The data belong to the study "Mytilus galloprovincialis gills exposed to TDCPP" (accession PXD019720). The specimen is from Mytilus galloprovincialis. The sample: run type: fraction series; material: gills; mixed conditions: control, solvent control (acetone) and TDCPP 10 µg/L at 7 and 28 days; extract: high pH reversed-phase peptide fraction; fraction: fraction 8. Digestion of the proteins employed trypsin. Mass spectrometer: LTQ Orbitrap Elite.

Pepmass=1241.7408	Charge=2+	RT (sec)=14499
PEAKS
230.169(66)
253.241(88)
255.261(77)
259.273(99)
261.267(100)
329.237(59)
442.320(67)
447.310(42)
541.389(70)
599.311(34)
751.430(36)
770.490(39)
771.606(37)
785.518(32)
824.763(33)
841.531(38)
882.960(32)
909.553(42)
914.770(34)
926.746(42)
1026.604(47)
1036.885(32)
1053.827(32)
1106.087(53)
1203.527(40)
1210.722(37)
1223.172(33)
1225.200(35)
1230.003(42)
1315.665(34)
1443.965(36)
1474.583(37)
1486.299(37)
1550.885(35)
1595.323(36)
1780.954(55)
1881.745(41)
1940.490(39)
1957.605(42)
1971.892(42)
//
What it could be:
1. (+229.16)-VLVTGAAGQIAYSLLYSVAK(+229.16), 90%
Modified residues: a TMT 6/10/11-plex tag on the N-terminus and a TMT 6/10/11-plex tag on K20
Molecular formula: C110[13C]8H194N24[15N]2O31
Theoretical neutral mass: 2481.4612 Da
Protein match: Malate dehydrogenase (MGAL_10B049307, Q3S892)
Protein positions: 7-26
Annotation: [(447.310, "y2"), (909.553, "y6"), (329.237, "b1"), (442.320, "b2"), (541.389, "b3"), (770.490, "b6"), (841.531, "b7"), (1026.604, "b9"), (1210.722, "b11"), (230.169, "whole tag")]